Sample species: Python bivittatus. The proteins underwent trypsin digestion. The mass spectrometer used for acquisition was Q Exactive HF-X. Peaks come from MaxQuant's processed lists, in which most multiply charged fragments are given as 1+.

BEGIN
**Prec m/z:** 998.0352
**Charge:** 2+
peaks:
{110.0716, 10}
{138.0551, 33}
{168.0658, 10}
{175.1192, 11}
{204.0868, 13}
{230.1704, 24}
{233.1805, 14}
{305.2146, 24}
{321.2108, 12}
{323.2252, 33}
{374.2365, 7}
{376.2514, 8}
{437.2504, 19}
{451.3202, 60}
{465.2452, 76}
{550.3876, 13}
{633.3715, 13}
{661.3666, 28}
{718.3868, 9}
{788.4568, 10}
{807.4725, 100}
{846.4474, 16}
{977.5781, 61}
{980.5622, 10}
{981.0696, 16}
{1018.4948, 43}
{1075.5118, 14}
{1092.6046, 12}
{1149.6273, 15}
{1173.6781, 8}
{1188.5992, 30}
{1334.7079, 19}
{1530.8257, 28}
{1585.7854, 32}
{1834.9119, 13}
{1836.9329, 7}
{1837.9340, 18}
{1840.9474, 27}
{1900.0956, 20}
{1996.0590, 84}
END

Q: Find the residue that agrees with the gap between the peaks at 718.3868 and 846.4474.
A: The spacing comes out at 128.0606. That corresponds to glutamine (Q), residue mass 128.0586.

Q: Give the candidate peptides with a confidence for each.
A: [TMTpro]-C[Carbamidomethyl]PVGQGN[Deamidated]GLPC[Carbamidomethyl]VK[TMTpro] (confidence 99%)

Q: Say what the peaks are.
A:
y1 451.3202
y2 550.3876
y4 807.4725
y6 977.5781
y7 1092.6046
y8 1149.6273
y10 1334.7079
y12 1530.8257
b1 465.2452
b3 661.3666
b4 718.3868
b5 846.4474
b7 1018.4948
b8 1075.5118
b9 1188.5992
a1 437.2504
a3 633.3715
tag ion 305.2146

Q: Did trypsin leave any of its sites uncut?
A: No, none.

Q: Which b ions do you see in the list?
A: b1, b3, b4, b5, b7, b8 and b9.